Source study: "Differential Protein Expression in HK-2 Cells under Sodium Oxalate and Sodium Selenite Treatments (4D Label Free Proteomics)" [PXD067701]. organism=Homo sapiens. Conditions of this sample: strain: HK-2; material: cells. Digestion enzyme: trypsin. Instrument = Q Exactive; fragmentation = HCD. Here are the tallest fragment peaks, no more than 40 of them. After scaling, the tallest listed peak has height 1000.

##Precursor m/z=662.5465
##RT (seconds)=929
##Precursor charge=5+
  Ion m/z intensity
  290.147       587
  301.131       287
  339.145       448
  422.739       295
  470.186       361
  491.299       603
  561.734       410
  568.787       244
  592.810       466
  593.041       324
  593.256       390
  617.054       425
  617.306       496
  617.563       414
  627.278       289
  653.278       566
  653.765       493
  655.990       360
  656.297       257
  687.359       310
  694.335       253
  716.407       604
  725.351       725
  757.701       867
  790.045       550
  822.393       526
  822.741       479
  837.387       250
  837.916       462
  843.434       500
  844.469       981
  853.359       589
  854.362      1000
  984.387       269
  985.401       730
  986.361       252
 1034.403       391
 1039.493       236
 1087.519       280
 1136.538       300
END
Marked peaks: y6 694.335; y9 +QQH 1087.519; y12^2+ +QHP 725.351; y20^3+ 757.701; y21^3+ +P 790.045; y22^3+ +P 822.393; b5 491.299; b7 +PQ 716.407; b8 +Q 844.469; b8^2+ 422.739
ID: KPPPAPQQPPPPPAPHPQQHPQQHPQNQAH (highly likely)
Mods: none | Formula: C148H218N48O40 | Calculated mass: 3307.6500 Da | Share of listed intensity explained: 31% | Bond coverage: 8 of 29 | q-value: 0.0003 | From protein: Cytoskeleton-associated protein 4 (CKAP4, Q07065) | Location: 35-64 | Organism: Homo sapiens | Precursor neutral mass: 3307.696 Da | Termini: one end was not made by the enzyme | Residues whose order the peaks leave open: K1-A5, P6-Q7, P11-Q18, Q19-P21, Q22-H24, P25-H30